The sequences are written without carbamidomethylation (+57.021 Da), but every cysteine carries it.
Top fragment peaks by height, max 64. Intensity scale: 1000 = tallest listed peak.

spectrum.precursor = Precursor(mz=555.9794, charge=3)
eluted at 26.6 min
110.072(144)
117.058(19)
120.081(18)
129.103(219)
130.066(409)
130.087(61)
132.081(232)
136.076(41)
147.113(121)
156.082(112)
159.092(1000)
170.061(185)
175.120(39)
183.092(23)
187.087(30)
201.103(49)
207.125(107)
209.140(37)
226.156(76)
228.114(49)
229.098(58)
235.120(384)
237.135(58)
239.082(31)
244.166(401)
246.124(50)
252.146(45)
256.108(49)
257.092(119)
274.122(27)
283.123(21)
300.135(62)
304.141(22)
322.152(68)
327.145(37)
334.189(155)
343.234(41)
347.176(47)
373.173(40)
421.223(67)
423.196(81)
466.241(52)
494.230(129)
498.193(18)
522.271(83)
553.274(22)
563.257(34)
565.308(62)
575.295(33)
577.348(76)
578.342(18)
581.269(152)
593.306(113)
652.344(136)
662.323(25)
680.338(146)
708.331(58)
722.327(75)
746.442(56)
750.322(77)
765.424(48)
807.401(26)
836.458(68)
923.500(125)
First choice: KTYGGSNVIASDVVKK, fairly confident
Modifications: none | Molecular formula: C73H124N20O24 | Calculated mass: 1664.9097 Da | Error: +4.0 ppm | Neutral mass: 1664.916 Da
Ion assignments: y1-18 (129.103), y1-17 (130.087), immonium Y (136.076), y1 (147.113), a7 (680.338), b7 (708.331), y7 (746.442), b8 (807.401)

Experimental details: Experimental condition: material: cell pellet. Proteolysis: trypsin. The mass spectrometer was Q Exactive.